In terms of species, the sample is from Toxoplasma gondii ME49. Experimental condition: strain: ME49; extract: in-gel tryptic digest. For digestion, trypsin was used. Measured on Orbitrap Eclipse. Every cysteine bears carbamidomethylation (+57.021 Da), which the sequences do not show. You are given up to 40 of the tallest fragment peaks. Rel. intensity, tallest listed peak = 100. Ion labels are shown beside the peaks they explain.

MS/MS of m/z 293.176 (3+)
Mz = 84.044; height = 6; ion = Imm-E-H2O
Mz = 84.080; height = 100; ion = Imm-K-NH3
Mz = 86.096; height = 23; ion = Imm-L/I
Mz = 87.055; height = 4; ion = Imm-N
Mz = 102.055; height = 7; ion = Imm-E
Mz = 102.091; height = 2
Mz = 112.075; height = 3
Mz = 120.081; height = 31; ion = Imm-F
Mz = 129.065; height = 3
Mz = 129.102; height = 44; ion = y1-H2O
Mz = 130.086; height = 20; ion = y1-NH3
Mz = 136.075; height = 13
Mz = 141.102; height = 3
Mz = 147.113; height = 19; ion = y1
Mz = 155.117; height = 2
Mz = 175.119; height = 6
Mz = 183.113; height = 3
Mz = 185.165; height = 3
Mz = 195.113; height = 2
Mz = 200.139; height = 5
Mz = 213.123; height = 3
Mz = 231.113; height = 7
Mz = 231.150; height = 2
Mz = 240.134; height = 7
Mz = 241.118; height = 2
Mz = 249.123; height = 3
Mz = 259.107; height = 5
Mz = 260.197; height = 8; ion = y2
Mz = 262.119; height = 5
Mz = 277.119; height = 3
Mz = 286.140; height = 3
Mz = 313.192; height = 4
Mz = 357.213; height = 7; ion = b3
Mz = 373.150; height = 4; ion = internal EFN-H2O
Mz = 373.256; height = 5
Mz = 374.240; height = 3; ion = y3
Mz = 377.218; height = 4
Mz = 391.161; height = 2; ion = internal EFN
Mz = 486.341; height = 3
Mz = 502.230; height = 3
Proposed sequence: VKEFNLK (0.95)
Modifications: none
Elemental formula: C41H68N10O11
Monoisotopic mass: 876.5069 Da
Backbone bonds with an ion: 4 of 6
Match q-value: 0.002
Observed mass: 876.506 Da